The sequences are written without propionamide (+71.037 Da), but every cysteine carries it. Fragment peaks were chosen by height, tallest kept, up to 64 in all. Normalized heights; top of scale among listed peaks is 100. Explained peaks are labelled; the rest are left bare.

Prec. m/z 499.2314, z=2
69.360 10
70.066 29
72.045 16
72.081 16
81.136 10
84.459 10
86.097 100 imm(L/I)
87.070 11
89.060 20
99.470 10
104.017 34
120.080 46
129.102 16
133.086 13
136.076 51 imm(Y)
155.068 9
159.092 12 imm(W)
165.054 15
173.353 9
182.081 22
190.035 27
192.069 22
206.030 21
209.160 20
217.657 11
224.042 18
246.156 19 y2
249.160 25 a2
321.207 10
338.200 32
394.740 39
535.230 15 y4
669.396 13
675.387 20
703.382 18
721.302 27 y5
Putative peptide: LYWCDAR (confidence 95%)
Modified residues: only the fixed ones | Theoretical neutral mass: 996.4487 Da | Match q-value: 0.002 | Precursor neutral mass: 996.448 Da | Order taken from the database: L1-Y2, C4-D5, A6-R7

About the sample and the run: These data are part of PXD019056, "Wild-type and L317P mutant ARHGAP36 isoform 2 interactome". Organism(s): Mus musculus. Experimental condition: strain: NIH-3T3; material: fibroblast cells; treatment: retroviral transduction of ARHGAP36-LAP; time: 24 hours after transduction; medium: DMEM with 10% calf serum; extract: LAP tandem affinity purification (anti-GFP and S-protein beads), on-bead digest. enzyme=trypsin.